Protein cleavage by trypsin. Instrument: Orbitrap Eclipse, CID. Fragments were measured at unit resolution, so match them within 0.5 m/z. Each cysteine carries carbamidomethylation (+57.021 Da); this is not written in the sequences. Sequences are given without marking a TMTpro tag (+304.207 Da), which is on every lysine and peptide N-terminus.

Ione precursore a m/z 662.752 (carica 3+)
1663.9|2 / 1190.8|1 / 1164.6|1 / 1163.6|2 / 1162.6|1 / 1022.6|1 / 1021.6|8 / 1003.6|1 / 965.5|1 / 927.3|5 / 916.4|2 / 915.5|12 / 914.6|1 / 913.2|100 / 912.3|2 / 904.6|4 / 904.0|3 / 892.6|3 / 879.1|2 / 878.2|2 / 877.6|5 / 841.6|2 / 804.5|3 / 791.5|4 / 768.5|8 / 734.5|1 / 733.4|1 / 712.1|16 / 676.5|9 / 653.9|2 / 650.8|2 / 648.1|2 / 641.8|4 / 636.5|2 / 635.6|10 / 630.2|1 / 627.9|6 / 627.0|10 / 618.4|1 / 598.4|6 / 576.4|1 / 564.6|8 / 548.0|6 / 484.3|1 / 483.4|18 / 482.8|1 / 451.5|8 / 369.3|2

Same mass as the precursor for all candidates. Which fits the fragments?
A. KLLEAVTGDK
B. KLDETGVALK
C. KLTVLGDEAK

B. Matched b and y ion counts: 5 for A, 16 for B and 5 for C.

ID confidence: 99%
What each peak is:
483.4,b3²⁺
712.1,b8²⁺
627.0,b6²⁺
635.6,y3
676.5,b7²⁺
451.5,y1
768.5,b9²⁺
1021.6,y7
564.6,y2
548.0,b4²⁺
598.4,b5²⁺
791.5,y5
892.6,y6
636.5,y3 13C
1022.6,y7 13C